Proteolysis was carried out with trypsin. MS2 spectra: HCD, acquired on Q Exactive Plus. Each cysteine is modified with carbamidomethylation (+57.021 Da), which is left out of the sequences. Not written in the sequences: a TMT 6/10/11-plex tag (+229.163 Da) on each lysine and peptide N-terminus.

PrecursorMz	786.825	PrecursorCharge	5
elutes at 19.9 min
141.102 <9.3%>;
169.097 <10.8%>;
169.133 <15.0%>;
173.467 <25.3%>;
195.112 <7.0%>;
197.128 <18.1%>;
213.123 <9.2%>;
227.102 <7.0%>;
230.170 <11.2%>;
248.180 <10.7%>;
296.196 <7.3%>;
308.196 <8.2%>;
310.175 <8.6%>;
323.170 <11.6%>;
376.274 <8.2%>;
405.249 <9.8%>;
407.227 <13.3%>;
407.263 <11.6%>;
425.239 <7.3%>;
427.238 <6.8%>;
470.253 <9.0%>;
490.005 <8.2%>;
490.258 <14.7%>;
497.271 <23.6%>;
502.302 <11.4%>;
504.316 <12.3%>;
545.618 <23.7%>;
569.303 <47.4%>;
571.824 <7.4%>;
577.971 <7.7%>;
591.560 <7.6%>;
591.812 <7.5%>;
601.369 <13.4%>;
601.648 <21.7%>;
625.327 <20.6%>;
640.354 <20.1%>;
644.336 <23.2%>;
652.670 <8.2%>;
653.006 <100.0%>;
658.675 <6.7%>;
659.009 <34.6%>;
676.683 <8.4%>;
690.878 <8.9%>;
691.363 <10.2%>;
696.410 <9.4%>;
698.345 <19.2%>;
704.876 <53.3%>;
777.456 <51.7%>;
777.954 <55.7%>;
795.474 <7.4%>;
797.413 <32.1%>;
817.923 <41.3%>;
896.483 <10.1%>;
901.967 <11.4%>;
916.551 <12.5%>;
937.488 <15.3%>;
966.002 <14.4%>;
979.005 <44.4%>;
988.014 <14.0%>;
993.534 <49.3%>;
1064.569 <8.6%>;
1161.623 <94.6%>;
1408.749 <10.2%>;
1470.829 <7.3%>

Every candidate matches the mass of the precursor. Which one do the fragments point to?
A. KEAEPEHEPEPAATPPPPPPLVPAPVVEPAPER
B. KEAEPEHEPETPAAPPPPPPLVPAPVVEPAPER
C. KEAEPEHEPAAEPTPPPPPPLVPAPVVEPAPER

A; KEAEPEHEPEPAATPPPPPPLVPAPVVEPAPER. Matched b and y ions stand at 26 for A, 21 for B and 21 for C.

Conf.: 0.99
Explained peaks:
141.102,PA-CO internal
169.097,PA internal
169.133,VP-CO internal
195.112,PP internal
197.128,VP internal
227.102,EP internal
230.170,tag ion
296.196,PVV internal
308.196,PPL internal
405.249,PPPL internal
407.263,PPLV internal
425.239,PVVE internal
427.238,b7(3+)
470.253,b8(3+)
497.271,y9(2+)
502.302,PPPPL internal
504.316,PPPLV internal
545.618,b10(3+)
569.303,y5
571.824,b6(2+)
577.971,b11(3+)
601.369,PPPPLV internal
601.648,b12(3+)
625.327,b13(3+)
640.354,b7(2+)
659.009,b14(3+)
691.363,b15(3+)
698.345,y6
704.876,b8(2+)
797.413,y7
817.923,b10(2+)
896.483,y8
901.967,b12(2+)
916.551,b4
937.488,b13(2+)
979.005,b14-H2O(2+)
988.014,b14(2+)
993.534,y9
1064.569,y10
1161.623,y11
1408.749,b8
1470.829,y14